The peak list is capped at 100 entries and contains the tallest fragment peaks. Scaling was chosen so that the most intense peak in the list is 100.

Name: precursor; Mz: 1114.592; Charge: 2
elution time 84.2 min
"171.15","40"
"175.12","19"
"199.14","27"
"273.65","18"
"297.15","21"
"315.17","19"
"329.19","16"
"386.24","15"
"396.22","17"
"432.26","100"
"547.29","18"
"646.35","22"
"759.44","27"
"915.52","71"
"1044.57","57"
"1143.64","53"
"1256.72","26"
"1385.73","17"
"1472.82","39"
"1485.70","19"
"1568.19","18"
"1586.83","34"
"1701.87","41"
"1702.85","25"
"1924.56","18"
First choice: VVGGTIDNSELVEGVIVDKER
Reliability: very high, 99%
Modifications: none
Elemental formula: C95H162N26O35
Theoretical neutral mass: 2227.1696 Da
Bond coverage: 13 of 20
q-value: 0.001
Protein: Thermosome subunit 1 (cct1, O30561)
Position in protein: 203-223
Species: Haloferax volcanii
Residues the ladder does not order: G3-I6, S9-E10, G14-V15, K19-E20
Ion assignments: a2 = 171.15 | y1 = 175.12 | b2 = 199.14 | int. VGGT = 315.17 | b5-H2O = 396.22 | y3 = 432.26 | y4 = 547.29 | y5 = 646.35 | y6 = 759.44 | y8 = 915.52 | y9 = 1044.57 | y10 = 1143.64 | y11 = 1256.72 | y13 = 1472.82 | y14 = 1586.83 | y15 = 1701.87

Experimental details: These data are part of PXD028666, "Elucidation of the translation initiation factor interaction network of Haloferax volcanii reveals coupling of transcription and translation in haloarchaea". Organism(s): Haloferax volcanii. Protease for the digest: trypsin. Peptides were fragmented with HCD and the spectra were recorded on LTQ Orbitrap Velos.